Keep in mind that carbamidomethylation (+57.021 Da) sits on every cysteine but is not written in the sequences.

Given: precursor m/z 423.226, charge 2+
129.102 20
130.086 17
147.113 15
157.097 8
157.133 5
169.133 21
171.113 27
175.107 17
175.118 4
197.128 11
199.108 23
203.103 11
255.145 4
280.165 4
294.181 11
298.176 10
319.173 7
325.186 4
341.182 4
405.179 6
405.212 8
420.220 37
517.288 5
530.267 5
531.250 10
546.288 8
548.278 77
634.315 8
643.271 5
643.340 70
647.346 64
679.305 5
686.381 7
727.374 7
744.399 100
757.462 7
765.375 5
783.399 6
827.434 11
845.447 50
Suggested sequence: TPVQTSGR
P(correct): 0.99
Molecular formula: C34H60N12O13; Calculated mass: 844.4403 Da; Backbone bonds with an ion: 6 of 7; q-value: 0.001
Ions assigned:
PV-CO internal: 169.133
a2: 171.113
y1: 175.118
PV internal: 197.128
b2: 199.108
b3-H2O: 280.165
b3: 298.176
y3: 319.173
PVQ internal: 325.186
y4: 420.220
y5-H2O: 530.267
y5-NH3: 531.250
y5: 548.278
y6: 647.346
y7-NH3: 727.374
y7: 744.399
prec: 845.447

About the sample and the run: Organism: Nicotiana benthamiana. Recorded for this sample: material: leaf nuclear fractions and isolated Cajal bodies; extract: fluorescence-activated sorted nuclei and particles, crosslink reversed; method: label-free, Orbitrap Exploris 480, top20 HCD; pooled peak list. The peptides result from digestion with trypsin. Charge deconvolution was applied to those fragments whose charge was readable.